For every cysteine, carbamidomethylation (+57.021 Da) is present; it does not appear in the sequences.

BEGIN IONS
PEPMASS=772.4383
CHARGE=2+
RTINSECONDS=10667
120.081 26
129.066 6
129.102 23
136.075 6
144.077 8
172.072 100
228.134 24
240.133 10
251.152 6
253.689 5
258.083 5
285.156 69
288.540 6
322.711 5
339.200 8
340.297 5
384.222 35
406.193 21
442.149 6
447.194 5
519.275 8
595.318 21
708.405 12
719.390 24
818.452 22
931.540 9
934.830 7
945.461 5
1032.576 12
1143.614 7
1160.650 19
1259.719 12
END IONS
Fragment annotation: y_1-H2O at 129.102, a_1 at 144.077, b_1 at 172.072, internal VQ at 228.134, b_2 at 285.156, b_3 at 384.222, y_4 at 406.193, y_5 at 519.275, b_5-H2O at 595.318, b_6-H2O at 708.405, y_7 at 719.390, y_8 at 818.452, y_9 at 931.540, y_10 at 1032.576, y_11-NH3 at 1143.614, y_11 at 1160.650, y_12 at 1259.719
Call: [+43.0058]-QIVQTLVSLLSDGK, 90%
Precursor mass error: +0.2 ppm
Intensity explained: 79%
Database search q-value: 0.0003
Neutral mass: 1542.862 Da

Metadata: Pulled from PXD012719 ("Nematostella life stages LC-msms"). The material is from Nematostella vectensis. Digestion of the proteins employed trypsin. The mass spectrometer used was Q Exactive, with HCD as the fragmentation method.